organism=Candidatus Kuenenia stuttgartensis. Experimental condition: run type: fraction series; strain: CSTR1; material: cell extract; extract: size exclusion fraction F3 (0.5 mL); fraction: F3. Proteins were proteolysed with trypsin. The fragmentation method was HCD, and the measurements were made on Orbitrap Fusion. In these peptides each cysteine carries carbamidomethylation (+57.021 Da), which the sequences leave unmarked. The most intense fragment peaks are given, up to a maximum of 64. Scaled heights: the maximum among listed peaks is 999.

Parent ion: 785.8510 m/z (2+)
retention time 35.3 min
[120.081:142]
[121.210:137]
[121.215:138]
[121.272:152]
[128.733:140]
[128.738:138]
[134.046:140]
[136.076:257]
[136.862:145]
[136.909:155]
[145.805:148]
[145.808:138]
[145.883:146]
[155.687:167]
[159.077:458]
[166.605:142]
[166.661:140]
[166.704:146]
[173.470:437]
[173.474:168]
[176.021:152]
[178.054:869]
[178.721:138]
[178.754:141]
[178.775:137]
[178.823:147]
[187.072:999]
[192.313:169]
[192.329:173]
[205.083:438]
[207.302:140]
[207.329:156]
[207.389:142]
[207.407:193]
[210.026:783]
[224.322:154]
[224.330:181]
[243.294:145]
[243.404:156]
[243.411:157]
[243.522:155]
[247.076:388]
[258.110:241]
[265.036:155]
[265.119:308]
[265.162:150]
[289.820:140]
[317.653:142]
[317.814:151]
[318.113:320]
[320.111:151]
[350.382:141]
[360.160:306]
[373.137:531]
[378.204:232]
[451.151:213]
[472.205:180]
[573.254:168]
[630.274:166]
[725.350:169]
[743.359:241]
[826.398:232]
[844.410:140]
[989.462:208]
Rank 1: DAADVTGITYIMDAD
Estimated confidence: 99%
PTMs: none | Precursor mass error: +0.4 ppm | Intensity explained: 40% | Organism: Kuenenia stuttgartiensis | Neutral mass: 1569.687 Da | Cleavage: one end was not made by the enzyme
Annotated peaks: y1 at 134.046; imm(Y) at 136.076; a2 at 159.077; b2 at 187.072; y2 at 205.083; b3 at 258.110; internal-MDA at 318.113; y3 at 320.111; internal-IMD at 360.160; b4 at 373.137; internal-ITY at 378.204; y4 at 451.151; b5 at 472.205; b6 at 573.254; b7 at 630.274; b8-H2O at 725.350; b8 at 743.359; b9-H2O at 826.398; b9 at 844.410; b10-H2O at 989.462